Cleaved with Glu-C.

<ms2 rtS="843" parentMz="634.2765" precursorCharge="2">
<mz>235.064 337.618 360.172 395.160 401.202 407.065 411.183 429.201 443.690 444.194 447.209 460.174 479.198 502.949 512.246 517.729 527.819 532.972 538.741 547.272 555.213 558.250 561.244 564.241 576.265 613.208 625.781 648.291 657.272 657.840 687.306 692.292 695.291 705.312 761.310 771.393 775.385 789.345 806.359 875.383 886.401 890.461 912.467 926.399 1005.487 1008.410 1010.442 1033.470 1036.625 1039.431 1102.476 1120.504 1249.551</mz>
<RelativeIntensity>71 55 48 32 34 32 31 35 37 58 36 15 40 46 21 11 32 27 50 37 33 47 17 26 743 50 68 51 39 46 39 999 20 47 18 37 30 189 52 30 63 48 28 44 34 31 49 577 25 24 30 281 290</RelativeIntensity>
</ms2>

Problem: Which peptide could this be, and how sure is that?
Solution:
- KMDSTEPPFSE, probability 99%

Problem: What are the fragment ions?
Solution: 444.194 = b4-H2O; 558.250 = y5-H2O; 576.265 = y5; 687.306 = y6-H2O; 692.292 = b6; 705.312 = y6; 789.345 = b7; 806.359 = y7; 875.383 = y8-H2O; 886.401 = b8; 1008.410 = y9; 1033.470 = b9; 1102.476 = b10-H2O; 1120.504 = b10

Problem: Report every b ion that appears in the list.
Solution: b6, b7, b8, b9 and b10.